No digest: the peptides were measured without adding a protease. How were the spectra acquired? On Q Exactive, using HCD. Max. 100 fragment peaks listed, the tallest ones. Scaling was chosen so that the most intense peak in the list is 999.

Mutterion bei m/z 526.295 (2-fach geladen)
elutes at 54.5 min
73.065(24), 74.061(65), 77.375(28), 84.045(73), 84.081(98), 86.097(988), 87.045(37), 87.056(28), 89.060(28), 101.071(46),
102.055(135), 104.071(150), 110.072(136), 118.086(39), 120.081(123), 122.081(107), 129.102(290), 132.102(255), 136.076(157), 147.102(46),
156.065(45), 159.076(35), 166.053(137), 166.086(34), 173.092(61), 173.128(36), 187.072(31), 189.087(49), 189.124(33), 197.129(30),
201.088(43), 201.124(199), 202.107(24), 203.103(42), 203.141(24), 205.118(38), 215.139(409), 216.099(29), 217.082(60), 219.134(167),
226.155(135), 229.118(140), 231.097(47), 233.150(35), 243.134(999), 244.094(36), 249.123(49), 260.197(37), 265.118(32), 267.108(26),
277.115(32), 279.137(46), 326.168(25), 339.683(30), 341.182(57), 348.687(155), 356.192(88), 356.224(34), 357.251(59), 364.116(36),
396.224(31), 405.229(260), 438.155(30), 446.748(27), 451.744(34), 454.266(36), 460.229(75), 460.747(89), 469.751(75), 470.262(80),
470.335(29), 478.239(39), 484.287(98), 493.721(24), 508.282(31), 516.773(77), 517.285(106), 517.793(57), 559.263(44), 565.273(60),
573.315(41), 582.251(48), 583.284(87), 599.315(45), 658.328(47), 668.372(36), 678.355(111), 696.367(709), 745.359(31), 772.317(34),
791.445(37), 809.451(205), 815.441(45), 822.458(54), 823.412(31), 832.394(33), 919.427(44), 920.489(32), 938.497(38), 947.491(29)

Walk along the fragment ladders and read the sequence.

Converting the precursor at m/z 526.295 (2+) to neutral mass gives 1050.575 Da.

y series, C-terminal residue first, counted from water plus a proton (19.018):
y1 132.102: +113.084 = L/I
y2 219.134: +87.032 = S
y3 356.192: +137.058 = H
y4 484.287: +128.095 = K
y5 599.315: +115.028 = D
y6 696.367: +97.052 = P
y7 809.451: +113.084 = L/I
y8 938.497: +129.046 = E
The last y ion falls 113.09 short of MH+, which corresponds to L/I

Starting from a proton (1.007), the b series reads from the N-terminus:
b2 243.134: +242.127 = a gap, perhaps E + L/I, or K + N
b? 920.489: +677.355 = residues not identified by this step
Difference between MH+ less water and the last b ion: 113.08 = L/I

Match: LELPDKHSL, calculated mass 1050.571 Da. The ladders do not distinguish L from I.

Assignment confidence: 99%
Fragment assignments: 132.102 y1+; 219.134 y2+; 356.192 y3+; 484.287 y4+; 599.315 y5+; 696.367 y6+; 348.687 y6++; 809.451 y7+; 405.229 y7++; 938.497 y8+; 469.751 y8++; 243.134 b2+; 920.489 b8+; 460.747 b8++; 201.124 y2-H2O+; 678.355 y6-H2O+; 339.683 y6-H2O++; 791.445 y7-H2O+; 396.224 y7-H2O++; 815.441 b7-H2O+; 451.744 b8-H2O++; 215.139 a2+; 517.285 precursor-H2O++; 326.168 int LPD; 341.182 int PDK; 454.266 int LPDK; 478.239 int PDKH; 565.273 int PDKHS; 84.045 imm E-H2O; 84.081 imm K-NH3; 86.097 imm L/I; 102.055 imm E; 110.072 imm H